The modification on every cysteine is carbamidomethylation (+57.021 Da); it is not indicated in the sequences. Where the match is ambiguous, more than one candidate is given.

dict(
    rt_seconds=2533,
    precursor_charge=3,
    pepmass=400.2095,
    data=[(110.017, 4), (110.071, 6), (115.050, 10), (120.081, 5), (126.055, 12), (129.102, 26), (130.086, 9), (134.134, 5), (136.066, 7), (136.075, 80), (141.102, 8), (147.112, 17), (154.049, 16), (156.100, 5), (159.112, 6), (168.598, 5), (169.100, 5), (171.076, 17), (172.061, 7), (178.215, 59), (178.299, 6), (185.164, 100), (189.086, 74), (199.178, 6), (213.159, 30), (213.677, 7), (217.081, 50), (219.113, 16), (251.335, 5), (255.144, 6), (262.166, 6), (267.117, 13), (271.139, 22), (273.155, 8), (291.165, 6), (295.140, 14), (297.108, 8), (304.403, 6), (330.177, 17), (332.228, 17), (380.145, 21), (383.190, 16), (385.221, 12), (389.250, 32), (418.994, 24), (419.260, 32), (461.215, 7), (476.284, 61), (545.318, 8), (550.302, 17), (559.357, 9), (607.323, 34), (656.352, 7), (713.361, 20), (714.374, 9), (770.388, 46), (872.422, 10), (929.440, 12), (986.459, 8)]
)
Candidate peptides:
  LVSEYMSK(gg)K, 99%
Elemental formula: C52H87N13O17S; Mass error: +0.3 ppm; Share of listed intensity explained: 43%; From protein: Alcohol dehydrogenase class-3 (ADH5, P11766); Neutral mass: 1197.607 Da; Order taken from the database: L1-V2, S3-E4
Identified fragments:
129.102,y1-H2O
130.086,y1-NH3
136.075,imm(Y)
147.112,y1
185.164,a2
213.159,b2
380.145,internal SEY
389.250,y2
461.215,internal MSK(gg)
476.284,y3
607.323,y4
770.388,y5
986.459,y7

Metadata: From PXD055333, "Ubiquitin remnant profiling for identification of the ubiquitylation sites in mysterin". The analysed material came from Homo sapiens. The peptides result from digestion with trypsin. Instrument: Orbitrap Fusion Lumos, HCD.